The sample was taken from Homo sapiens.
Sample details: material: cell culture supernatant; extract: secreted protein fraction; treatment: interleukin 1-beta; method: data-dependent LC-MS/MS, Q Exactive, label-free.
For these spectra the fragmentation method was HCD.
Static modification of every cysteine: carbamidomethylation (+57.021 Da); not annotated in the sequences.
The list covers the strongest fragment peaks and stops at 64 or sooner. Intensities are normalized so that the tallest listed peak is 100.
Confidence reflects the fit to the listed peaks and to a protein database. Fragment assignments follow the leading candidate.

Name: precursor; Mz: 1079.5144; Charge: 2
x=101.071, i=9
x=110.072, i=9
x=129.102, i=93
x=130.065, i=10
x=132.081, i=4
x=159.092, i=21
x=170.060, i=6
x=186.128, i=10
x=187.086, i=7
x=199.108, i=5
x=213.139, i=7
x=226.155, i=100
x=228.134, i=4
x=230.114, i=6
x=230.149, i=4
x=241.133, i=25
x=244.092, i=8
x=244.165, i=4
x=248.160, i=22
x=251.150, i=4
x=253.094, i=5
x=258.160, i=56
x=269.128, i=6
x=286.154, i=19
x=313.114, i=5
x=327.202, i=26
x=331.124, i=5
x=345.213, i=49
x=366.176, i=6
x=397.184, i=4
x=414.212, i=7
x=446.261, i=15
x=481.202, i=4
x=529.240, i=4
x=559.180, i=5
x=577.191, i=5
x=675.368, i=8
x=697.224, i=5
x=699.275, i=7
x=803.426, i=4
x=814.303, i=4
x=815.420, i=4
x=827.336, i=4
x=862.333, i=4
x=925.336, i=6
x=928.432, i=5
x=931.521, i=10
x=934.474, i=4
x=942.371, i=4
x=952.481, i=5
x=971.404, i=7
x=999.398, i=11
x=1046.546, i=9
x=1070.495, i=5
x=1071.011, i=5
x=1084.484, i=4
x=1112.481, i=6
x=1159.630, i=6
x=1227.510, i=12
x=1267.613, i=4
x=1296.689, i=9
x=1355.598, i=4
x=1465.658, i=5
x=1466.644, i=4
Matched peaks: 248.160 y2; 345.213 y3; 446.261 y4; 675.368 y6; 803.426 y7; 931.521 y8; 1046.546 y9; 1159.630 y10; 1296.689 y11; 286.154 b2; 414.212 b3; 529.240 b4; 862.333 b7; 999.398 b8; 1112.481 b9; 1227.510 b10; 1355.598 b11; 230.149 y2-H2O; 327.202 y3-H2O; 928.432 y16-NH3 2+; 397.184 b3-NH3; 1465.658 b12-H2O; 1466.644 b12-NH3; 258.160 a2; 971.404 a8; 1084.484 a9; 199.108 internal TP; 226.155 internal PK; 228.134 internal VQ; 230.114 internal QT; 244.092 internal QD; 251.150 internal HL; 253.094 internal DH; 313.114 internal QDS-H2O; 331.124 internal QDS; 366.176 internal DHL; 481.202 internal DHLD; 101.071 imm. Q; 110.072 imm. H; 159.092 imm. W
Candidate sequences: {"WVQDSMDHLDKQTQTPKT": 0.99}
Mods: none; Elemental formula: C92H144N26O32S; Theoretical neutral mass: 2157.0161 Da; Mass error: -0.8 ppm; Explained intensity: 68%; Cleavages seen: 12 of 17; Measured neutral mass: 2157.014 Da; Residues the ladder does not order: W1-V2, S5-D7, T13-Q14, K17-T18